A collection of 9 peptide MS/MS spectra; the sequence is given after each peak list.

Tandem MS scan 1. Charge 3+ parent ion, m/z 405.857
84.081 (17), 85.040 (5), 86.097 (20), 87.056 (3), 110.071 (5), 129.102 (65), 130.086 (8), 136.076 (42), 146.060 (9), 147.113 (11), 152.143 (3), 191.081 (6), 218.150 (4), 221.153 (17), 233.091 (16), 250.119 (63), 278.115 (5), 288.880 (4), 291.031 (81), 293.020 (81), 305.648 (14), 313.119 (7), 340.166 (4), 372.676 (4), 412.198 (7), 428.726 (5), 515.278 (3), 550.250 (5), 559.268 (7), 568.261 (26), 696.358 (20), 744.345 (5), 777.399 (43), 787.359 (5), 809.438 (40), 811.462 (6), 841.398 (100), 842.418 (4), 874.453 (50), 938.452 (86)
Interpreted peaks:
mz,ion
147.113,y1
218.150,y2
559.268,y5
744.345,y7
372.676,y7++
841.398,y8
938.452,y9
278.115,b2
129.102,y1-H2O
130.086,y1-NH3
777.399,y8-CH4SO
874.453,y9-CH4SO
87.056,a1
250.119,a2
84.081,immonium K-NH3
110.071,immonium H
136.076,immonium Y
Best candidate: NYPPGQHGM[Oxidation]AK
ID confidence: 98%

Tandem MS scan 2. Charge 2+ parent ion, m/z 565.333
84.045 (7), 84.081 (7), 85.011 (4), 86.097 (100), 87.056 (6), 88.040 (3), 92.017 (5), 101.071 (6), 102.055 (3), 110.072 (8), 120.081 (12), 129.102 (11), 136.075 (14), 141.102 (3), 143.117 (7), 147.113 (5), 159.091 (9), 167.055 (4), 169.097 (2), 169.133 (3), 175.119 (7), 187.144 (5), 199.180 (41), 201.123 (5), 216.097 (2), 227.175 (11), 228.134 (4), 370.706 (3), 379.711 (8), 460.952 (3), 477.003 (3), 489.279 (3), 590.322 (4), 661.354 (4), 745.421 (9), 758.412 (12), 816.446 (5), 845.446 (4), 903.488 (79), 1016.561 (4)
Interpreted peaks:
mz,ion
175.119,y1
745.421,y6
816.446,y7
903.488,y8
1016.561,y9
227.175,b2
199.180,a2
201.123,IS internal
216.097,SQ internal
84.045,immonium E-H2O
86.097,immonium L/I
101.071,immonium Q
102.055,immonium E
Best candidate: IISASQLLER
ID confidence: 99%

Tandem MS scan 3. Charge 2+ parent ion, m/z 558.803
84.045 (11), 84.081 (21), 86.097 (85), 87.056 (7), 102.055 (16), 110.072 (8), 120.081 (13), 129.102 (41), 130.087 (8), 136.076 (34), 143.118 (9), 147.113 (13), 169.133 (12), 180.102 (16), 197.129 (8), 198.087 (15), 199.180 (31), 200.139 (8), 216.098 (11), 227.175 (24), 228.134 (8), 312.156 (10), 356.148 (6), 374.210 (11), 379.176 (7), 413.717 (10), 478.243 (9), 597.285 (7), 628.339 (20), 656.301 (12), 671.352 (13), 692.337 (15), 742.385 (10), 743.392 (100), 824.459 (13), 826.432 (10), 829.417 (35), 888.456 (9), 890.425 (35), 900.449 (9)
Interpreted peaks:
mz,ion
147.113,y1
743.392,y6
890.425,y7
227.175,b2
374.210,b3
129.102,y1-H2O
130.087,y1-NH3
826.432,y7-CH4SO
199.180,a2
356.148,PEE internal
597.285,PEELQ internal
84.045,immonium E-H2O
84.081,immonium K-NH3
86.097,immonium L/I
102.055,immonium E
Best candidate: ILM[Oxidation]PEELQK
ID confidence: 90%

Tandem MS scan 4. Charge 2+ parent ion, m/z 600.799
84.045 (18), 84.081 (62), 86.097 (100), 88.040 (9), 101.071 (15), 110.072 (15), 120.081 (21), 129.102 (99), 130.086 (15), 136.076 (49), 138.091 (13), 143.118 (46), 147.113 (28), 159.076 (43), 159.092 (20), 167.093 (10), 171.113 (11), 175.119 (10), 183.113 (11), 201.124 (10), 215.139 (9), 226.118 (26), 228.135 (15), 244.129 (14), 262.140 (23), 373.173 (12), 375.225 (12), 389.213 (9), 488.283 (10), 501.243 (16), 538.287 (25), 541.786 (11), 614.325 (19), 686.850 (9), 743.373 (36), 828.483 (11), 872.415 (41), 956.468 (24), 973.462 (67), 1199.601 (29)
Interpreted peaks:
mz,ion
175.119,y1
501.243,y3
614.325,y4
743.373,y5
872.415,y6
973.462,y7
228.135,b3
101.071,a2
84.045,immonium E-H2O
86.097,immonium L/I
136.076,immonium Y
Best candidate: GAVTEEIYYR
ID confidence: 99%

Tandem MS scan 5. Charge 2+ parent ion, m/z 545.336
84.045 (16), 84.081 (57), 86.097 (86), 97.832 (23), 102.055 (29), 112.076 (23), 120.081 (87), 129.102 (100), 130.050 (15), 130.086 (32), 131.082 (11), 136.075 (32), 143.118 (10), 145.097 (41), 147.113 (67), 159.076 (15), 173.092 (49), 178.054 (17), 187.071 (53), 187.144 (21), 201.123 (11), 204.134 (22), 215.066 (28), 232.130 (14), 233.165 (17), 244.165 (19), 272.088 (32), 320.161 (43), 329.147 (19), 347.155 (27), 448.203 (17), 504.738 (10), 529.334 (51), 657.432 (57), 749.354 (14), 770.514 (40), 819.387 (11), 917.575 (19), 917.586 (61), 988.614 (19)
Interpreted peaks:
mz,ion
147.113,y1
529.334,y5
657.432,y6
770.514,y7
917.586,y8
988.614,y9
173.092,b2
320.161,b3
129.102,y1-H2O
130.086,y1-NH3
145.097,a2
84.081,immonium K-NH3
86.097,immonium L/I
120.081,immonium F
Best candidate: TAFIKPSVVK
ID confidence: 99%

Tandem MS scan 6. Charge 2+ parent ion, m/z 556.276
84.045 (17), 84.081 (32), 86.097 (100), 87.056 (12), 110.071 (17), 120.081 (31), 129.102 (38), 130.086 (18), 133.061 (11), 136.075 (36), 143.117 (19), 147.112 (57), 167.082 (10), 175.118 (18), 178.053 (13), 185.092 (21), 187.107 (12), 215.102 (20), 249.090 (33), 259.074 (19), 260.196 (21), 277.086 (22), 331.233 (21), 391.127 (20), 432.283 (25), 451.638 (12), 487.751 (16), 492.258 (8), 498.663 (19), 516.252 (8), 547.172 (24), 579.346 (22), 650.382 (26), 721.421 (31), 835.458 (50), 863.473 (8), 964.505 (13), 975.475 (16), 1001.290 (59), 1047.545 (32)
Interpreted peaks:
mz,ion
147.112,y1
260.196,y2
331.233,y3
432.283,y4
579.346,y5
650.382,y6
721.421,y7
835.458,y8
964.505,y9
277.086,b2
391.127,b3
129.102,y1-H2O
130.086,y1-NH3
259.074,b2-H2O
249.090,a2
84.045,immonium E-H2O
84.081,immonium K-NH3
86.097,immonium L/I
87.056,immonium N
120.081,immonium F
Best candidate: M[Oxidation]ENAAFTALK
ID confidence: 99%

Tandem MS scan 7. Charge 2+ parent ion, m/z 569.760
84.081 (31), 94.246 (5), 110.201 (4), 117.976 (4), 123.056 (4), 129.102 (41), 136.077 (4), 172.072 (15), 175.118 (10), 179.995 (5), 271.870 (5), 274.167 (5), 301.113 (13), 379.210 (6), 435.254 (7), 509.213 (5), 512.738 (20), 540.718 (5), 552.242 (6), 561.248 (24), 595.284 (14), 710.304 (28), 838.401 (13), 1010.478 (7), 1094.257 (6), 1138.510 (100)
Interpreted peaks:
mz,ion
175.118,y1
379.210,y3
595.284,y5
710.304,y6
838.401,y7
512.738,y9++
172.072,b2
301.113,b3
561.248,p-NH3++
1138.510,p
84.081,immonium K-NH3
Best candidate: NGEKDSEFGR
ID confidence: 99%

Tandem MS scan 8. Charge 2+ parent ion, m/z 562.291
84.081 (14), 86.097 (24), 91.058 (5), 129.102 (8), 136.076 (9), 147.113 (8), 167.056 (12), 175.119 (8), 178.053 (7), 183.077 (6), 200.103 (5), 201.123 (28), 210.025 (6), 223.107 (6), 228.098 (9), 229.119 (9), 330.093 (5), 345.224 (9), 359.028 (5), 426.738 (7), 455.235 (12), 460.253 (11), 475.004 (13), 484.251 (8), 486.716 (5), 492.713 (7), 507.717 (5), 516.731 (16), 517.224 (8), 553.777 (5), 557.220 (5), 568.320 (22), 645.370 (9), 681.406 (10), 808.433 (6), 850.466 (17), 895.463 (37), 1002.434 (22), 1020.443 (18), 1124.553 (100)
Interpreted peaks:
mz,ion
175.119,y1
345.224,y3
460.253,y4
645.370,y6
808.433,y7
895.463,y8
229.119,b2
201.123,a2
553.777,p-NH3++
84.081,immonium K-NH3
86.097,immonium L/I
136.076,immonium Y
Best candidate: DISYGKDGIR
ID confidence: 99%

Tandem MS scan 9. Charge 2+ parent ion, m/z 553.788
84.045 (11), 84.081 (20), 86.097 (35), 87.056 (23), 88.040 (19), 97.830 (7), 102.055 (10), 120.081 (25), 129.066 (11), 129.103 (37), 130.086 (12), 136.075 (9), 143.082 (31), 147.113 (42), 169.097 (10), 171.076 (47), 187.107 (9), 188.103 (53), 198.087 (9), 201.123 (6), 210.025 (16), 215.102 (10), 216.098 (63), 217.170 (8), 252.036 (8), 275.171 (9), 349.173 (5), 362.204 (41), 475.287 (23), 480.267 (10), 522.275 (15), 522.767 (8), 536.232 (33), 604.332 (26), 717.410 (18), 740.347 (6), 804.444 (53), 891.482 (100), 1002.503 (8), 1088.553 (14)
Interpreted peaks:
mz,ion
147.113,y1
275.171,y2
362.204,y3
475.287,y4
604.332,y5
717.410,y6
804.444,y7
891.482,y8
216.098,b2
129.103,y1-H2O
130.086,y1-NH3
198.087,b2-H2O
87.056,a1
188.103,a2
201.123,SL internal
84.045,immonium E-H2O
84.081,immonium K-NH3
86.097,immonium L/I
102.055,immonium E
Best candidate: NTSSLELSQK
ID confidence: 99%

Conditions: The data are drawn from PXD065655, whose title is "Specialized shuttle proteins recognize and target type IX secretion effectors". Species of origin: Flavobacterium johnsoniae. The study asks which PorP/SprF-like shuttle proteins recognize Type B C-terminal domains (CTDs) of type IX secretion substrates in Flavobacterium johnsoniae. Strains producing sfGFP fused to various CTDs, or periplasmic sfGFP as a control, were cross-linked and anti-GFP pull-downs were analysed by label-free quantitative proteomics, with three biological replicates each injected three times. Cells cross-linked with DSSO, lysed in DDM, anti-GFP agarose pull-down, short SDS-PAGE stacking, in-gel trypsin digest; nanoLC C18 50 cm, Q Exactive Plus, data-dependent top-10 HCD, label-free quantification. Digestion enzyme: trypsin. The peptides were measured on Q Exactive Plus. Fragments with a clear isotope pattern were recalculated as singly charged ions.